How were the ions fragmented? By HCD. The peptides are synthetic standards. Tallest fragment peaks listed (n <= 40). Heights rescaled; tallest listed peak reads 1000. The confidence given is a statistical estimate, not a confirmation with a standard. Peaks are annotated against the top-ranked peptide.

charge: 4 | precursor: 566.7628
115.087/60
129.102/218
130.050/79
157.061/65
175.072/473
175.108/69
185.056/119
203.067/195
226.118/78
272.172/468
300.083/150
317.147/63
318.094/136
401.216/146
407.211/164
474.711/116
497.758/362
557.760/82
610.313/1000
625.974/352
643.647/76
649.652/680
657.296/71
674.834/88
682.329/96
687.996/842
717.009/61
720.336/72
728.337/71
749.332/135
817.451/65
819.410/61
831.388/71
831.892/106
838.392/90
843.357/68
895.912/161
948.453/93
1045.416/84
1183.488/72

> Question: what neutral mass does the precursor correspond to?
It comes to 2263.022 Da, via (m/z − 1.00728) × 4.

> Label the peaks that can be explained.
175.072 [a2] | 185.056 [b2-H2O] | 203.067 [b2] | 226.118 [PQ internal] | 272.172 [y2] | 300.083 [b3-H2O] | 318.094 [b3] | 401.216 [y3] | 407.211 [y10^3] | 497.758 [y8^2] | 610.313 [y10^2] | 625.974 [y16^3] | 649.652 [y17^3] | 674.834 [y11^2] | 687.996 [y18^3] | 717.009 [y19^3] | 831.892 [y14^2] | 1045.416 [b10]

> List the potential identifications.
DSDAGREGQEPQPRPQDEPR (confidence 0.99)

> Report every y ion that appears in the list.
y2, y3, y8, y10, y11, y14, y16, y17, y18 and y19.

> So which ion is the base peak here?
m/z 610.313 is assigned as y10^2, that is, the last 10 residues (PQPRPQDEPR), charge 2+.